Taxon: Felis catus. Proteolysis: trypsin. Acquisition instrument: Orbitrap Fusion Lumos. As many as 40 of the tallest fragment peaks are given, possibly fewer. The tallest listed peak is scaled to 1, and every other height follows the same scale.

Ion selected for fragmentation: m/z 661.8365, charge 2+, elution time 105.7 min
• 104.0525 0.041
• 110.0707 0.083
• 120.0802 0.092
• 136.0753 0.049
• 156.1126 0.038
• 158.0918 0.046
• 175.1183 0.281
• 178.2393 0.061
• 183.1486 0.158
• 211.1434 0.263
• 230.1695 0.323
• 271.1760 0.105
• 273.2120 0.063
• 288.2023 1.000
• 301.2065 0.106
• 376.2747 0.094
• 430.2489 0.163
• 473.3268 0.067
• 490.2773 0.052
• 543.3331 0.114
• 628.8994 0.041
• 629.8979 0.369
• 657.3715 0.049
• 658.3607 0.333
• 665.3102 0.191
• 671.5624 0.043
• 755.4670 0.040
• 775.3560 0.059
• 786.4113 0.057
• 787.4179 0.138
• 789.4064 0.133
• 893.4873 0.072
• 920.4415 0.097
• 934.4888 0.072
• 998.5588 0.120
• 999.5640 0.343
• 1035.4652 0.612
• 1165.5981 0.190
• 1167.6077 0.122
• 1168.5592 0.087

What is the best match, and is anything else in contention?
* (tmt)-AEIDMMDIR (prob. 99%)

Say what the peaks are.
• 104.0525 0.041 imm(M)
• 110.0707 0.083 none
• 120.0802 0.092 none
• 136.0753 0.049 none
• 156.1126 0.038 none
• 158.0918 0.046 y1-NH3
• 175.1183 0.281 y1
• 178.2393 0.061 none
• 183.1486 0.158 none
• 211.1434 0.263 none
• 230.1695 0.323 cleaved tag
• 271.1760 0.105 y2-NH3
• 273.2120 0.063 a1
• 288.2023 1.000 y2
• 301.2065 0.106 b1
• 376.2747 0.094 none
• 430.2489 0.163 b2
• 473.3268 0.067 none
• 490.2773 0.052 none
• 543.3331 0.114 b3
• 628.8994 0.041 none
• 629.8979 0.369 none
• 657.3715 0.049 none
• 658.3607 0.333 b4
• 665.3102 0.191 y5
• 671.5624 0.043 none
• 755.4670 0.040 none
• 775.3560 0.059 none
• 786.4113 0.057 none
• 787.4179 0.138 none
• 789.4064 0.133 b5
• 893.4873 0.072 none
• 920.4415 0.097 b6
• 934.4888 0.072 none
• 998.5588 0.120 none
• 999.5640 0.343 none
• 1035.4652 0.612 b7
• 1165.5981 0.190 none
• 1167.6077 0.122 none
• 1168.5592 0.087 none

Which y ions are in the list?
y1, y2 and y5.